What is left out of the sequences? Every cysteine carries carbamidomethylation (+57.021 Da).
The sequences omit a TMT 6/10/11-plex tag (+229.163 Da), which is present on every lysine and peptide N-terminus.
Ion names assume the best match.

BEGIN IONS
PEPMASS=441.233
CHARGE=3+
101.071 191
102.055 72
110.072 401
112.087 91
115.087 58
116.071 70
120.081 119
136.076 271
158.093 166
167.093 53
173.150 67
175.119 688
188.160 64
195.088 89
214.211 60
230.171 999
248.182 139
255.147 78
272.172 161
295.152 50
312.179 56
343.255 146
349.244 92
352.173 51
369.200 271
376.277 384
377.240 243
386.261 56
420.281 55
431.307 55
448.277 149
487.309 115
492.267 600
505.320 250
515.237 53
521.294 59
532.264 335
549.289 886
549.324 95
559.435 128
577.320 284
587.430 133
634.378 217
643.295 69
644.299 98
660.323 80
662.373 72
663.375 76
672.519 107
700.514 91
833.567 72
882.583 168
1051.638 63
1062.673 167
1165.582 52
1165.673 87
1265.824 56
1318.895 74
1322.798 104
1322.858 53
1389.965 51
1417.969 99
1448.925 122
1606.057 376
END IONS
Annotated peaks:
175.119 → y1 +R
312.179 → y2 +H
369.200 → y3 +G
532.264 → y4 +Y
660.323 → y5 +Q
377.240 → b1 +F
492.267 → b2 +D
549.289 → b3 +G
662.373 → b4 +L
158.093 → y1-NH3
295.152 → y2-NH3
352.173 → y3-NH3
515.237 → y4-NH3
643.295 → y5-NH3
349.244 → a1
521.294 → a3
634.378 → a4
167.093 → internal GH-CO
195.088 → internal GH
101.071 → Q immonium
110.072 → H immonium
112.087 → R-NH3 immonium
120.081 → F immonium
136.076 → Y immonium
230.171 → whole tag
Assignment: FDGLQYGHR
Confidence: 0.99
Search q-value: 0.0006; Protein match: Glutamyl-tRNA(Gln) amidotransferase subunit A, mitochondrial (QRSL1, Q9H0R6); Residues: 342-350; Protein's organism: Homo sapiens; Neutral mass: 1320.677 Da; Order taken from the database: none

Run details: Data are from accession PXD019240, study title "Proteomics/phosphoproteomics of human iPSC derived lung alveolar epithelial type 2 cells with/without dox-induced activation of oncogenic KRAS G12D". Sample from Homo sapiens. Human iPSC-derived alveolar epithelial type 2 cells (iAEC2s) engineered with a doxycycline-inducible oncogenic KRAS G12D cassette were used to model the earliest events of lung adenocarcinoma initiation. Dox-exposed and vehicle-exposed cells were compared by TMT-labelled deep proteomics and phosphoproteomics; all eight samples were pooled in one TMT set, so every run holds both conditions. Recorded for this sample: strain: iPSC line with NKX2-1 GFP and SFTPC tdTomato reporters; material: iPSC-derived alveolar epithelial type 2 cells; genotype: doxycycline-inducible KRAS G12D in AAVS1; extract: whole proteome; tmt mix: doxycycline vs vehicle. The digesting enzyme was trypsin. Acquisition instrument: Q Exactive HF-X. These are deconvoluted peaks, so an ion of higher charge, the precursor included, can appear at its 1+ m/z.